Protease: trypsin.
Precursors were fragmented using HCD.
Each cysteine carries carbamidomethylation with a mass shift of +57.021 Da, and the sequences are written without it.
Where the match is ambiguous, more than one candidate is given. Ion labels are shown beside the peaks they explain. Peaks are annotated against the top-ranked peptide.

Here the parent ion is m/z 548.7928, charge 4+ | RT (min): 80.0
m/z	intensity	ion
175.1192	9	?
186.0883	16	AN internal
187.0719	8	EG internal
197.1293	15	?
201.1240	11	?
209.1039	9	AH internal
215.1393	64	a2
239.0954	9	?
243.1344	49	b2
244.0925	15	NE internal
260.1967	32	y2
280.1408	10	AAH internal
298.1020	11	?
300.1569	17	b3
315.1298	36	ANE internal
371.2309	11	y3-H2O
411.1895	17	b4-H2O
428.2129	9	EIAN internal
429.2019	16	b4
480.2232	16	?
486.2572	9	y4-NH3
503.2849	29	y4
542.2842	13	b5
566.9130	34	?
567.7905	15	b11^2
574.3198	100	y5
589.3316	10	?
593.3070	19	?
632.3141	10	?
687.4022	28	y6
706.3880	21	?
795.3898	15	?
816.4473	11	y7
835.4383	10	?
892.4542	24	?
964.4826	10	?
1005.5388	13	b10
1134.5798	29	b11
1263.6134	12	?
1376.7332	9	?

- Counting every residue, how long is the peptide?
  It contains 20 residues.

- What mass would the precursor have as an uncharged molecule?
  Neutral mass: 2191.142 Da; formula: (m/z − 1.00728) × 4.

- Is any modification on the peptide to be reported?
  No.

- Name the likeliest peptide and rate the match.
  1. LEGELLAAHAELEEIANELK (99%)

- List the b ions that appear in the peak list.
  b2, b3, b4, b5, b10 and b11.

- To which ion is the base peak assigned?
  At m/z 574.3198: y5, corresponding to the last 5 residues (ANELK), charge 1+.